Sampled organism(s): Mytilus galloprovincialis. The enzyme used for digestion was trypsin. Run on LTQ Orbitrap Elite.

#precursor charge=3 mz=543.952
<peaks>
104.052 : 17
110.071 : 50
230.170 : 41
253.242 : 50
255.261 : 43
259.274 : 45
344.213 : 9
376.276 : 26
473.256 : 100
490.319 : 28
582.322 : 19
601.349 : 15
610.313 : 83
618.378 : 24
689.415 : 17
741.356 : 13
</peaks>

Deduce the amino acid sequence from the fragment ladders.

Given a precursor m/z of 543.952 and a charge of 3+, the neutral mass equals 1628.834 Da.

y series | from C-terminus | start H2O + H+ (19.018):
y1 376.276: +357.258 = K(+229.16)
y2 490.319: +114.043 = N
y3 618.378: +128.059 = Q
y4 689.415: +71.037 = A
From the end of the y ladder to the whole peptide (MH+): 940.43 = a stretch that the mass alone does not identify

The b-ion series, read from the N-terminus, with a start of 1.007 (one proton):
b1 344.213: +343.206 = N with the terminal +229.16
b2 473.256: +129.043 = E
b3 610.313: +137.057 = H
b4 741.356: +131.043 = M

The complement of y 689.415 lies 200.08 from b 741.356: possibly A + E (order not shown)

So far the sequence reads (tmt)-NEHM{200.08}AQNK(tmt), with masses in place of the unread parts.

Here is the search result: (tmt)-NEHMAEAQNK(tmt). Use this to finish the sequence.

AE accounts for the 200.08 gap (calc. 200.080).
The whole peptide comes to 1628.835 Da, against 1628.834 measured.

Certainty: firm, 99%
Marked peaks: 473.256 b_2, 610.313 b_3, 110.071 H immonium, 230.170 intact tag, 490.319 y_2, 376.276 y_1, 618.378 y_3, 582.322 a_3, 689.415 y_4, 104.052 M immonium, 601.349 y_3-17, 741.356 b_4, 344.213 b_1